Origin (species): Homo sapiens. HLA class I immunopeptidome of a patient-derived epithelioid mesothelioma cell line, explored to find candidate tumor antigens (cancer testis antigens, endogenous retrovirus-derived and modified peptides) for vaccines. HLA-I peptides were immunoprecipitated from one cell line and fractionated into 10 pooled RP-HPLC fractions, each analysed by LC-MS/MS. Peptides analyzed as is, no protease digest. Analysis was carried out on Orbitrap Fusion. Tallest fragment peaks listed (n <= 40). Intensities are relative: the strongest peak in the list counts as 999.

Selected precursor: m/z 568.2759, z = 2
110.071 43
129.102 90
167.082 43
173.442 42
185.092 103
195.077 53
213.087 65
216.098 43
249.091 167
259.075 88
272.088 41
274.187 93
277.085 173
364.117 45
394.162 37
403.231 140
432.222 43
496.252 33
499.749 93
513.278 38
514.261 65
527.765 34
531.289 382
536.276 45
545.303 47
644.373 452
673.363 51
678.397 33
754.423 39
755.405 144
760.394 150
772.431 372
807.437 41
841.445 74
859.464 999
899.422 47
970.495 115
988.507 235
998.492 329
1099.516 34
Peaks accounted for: 274.187 -> y2 | 403.231 -> y3 | 531.289 -> y4 | 644.373 -> y5 | 772.431 -> y6 | 859.464 -> y7 | 988.507 -> y8 | 277.085 -> b2 | 364.117 -> b3 | 513.278 -> y4-H2O | 514.261 -> y4-NH3 | 754.423 -> y6-H2O | 755.405 -> y6-NH3 | 841.445 -> y7-H2O | 970.495 -> y8-H2O | 213.087 -> b2-CH4SO | 259.075 -> b2-H2O | 249.091 -> a2 | 536.276 -> precursor-CH4SO²⁺ | 216.098 -> int. SQ
Likeliest peptide: M(ox)ESQLQERV (confidence 0.99)
Modifications: oxidation on M1 | Bonds covered: 7 of 8 | From protein: E3 ubiquitin-protein ligase BRE1A (RNF20, Q5VTR2) | Protein positions: 170-178 | Precursor neutral mass: 1134.537 Da | Stretches of unproven order: R8-V9